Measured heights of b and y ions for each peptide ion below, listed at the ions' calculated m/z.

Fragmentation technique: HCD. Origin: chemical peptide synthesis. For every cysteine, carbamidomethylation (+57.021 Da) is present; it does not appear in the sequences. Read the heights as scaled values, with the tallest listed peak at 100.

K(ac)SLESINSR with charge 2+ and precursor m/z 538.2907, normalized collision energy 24
175.119; 3 = y(1) / 258.145; 64 = b(2) / 262.151; 8 = y(2) / 371.229; 32 = b(3) / 376.194; 23 = y(3) / 409.722; 2 = y(7)++ / 489.278; 17 = y(4) / 500.271; 28 = b(4)
576.310; 72 = y(5) / 587.304; 4 = b(5) / 700.388; 2 = b(6) / 705.353; 68 = y(6) / 814.430; 2 = b(7) / 818.437; 100 = y(7) / 905.469; 48 = y(8)

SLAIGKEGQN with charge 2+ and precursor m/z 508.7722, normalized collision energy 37
133.061; 11 = y(1) / 201.123; 100 = b(2) / 261.119; 3 = y(2) / 272.160; 43 = b(3) / 318.141; 3 = y(3) / 373.196; 2 = y(7)++ / 447.183; 4 = y(4) / 575.278; 6 = y(5)
632.300; 41 = y(6) / 745.384; 12 = y(7) / 816.421; 13 = y(8)

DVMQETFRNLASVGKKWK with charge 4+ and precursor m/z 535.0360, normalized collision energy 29
147.113; 4 = y(1) / 215.103; 18 = b(2) / 333.192; 1 = y(2) / 346.143; 1 = b(3) / 416.756; 1 = y(7)++ / 452.274; 1 = y(8)++ / 461.287; 1 = y(3) / 512.300; 2 = y(13)+++
555.314; 8 = y(14)+++ / 598.000; 24 = y(15)+++ / 641.680; 100 = y(16)+++ / 646.404; 4 = y(5) / 717.422; 2 = y(12)++ / 767.946; 3 = y(13)++ / 832.468; 14 = y(14)++ / 896.497; 4 = y(15)++
903.541; 1 = y(8)

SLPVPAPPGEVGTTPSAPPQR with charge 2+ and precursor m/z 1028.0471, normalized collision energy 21
175.119; 1 = y(1) / 201.123; 1 = b(2) / 298.176; 12 = b(3) / 397.245; 19 = b(4) / 494.297; 1 = b(5) / 497.283; 16 = y(4) / 565.334; 15 = b(6) / 662.387; 1 = b(7)
745.884; 60 = y(15)++ / 752.405; 8 = y(7) / 829.928; 100 = y(17)++ / 853.453; 2 = y(8) / 927.989; 68 = y(19)++ / 945.504; 2 = b(10) / 1011.522; 4 = y(10) / 1044.572; 3 = b(11)
1110.590; 2 = y(11) / 1202.642; 1 = b(13) / 1303.689; 3 = b(14) / 1393.707; 2 = y(14) / 1490.760; 19 = y(15) / 1558.811; 5 = b(17) / 1561.797; 1 = y(16) / 1658.850; 21 = y(17)